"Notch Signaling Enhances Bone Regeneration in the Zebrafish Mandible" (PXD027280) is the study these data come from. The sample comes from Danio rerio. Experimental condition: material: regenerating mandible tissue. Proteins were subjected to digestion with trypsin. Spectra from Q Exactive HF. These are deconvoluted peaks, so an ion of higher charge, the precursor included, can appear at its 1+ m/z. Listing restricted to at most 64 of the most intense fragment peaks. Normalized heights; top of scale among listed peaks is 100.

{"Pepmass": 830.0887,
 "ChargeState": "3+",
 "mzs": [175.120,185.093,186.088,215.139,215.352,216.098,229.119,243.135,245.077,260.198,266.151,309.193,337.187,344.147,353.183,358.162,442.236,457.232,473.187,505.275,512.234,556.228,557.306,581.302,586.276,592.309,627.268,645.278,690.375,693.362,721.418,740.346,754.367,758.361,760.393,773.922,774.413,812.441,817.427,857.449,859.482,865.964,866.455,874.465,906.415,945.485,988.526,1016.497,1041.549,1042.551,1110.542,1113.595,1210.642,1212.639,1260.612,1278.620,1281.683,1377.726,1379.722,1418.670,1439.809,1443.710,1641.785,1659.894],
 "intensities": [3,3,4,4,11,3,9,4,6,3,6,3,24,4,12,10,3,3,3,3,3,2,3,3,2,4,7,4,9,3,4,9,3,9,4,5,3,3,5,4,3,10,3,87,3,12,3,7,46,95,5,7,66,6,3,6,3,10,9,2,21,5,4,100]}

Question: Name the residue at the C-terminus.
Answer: K (lysine).

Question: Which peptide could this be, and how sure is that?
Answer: IDEVETAPSPAPAPAPAPSTQNSIK [99%]

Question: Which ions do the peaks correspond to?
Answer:
185.093 internal-PS
229.119 b2
245.077 internal-DE
260.198 y2
266.151 internal-PAP
337.187 internal-PAPA
344.147 internal-DEV
353.183 internal-APSP
358.162 b3
457.232 b4
473.187 internal-DEVE
505.275 internal-PAPAPA
557.306 y11++
586.276 b5
690.375 y6
740.346 b7-H2O
758.361 b7
760.393 y7-NH3
773.922 y16++
817.427 y17++
857.449 y8-NH3
865.964 y18++
874.465 y8
945.485 y9
1042.551 y10
1110.542 b11
1113.595 y11
1210.642 y12
1260.612 b13-H2O
1278.620 b13
1281.683 y13

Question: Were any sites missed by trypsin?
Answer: No site was missed.

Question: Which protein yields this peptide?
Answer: CD2-associated protein (cd2ap, F1R1N9), residues 538 to 562.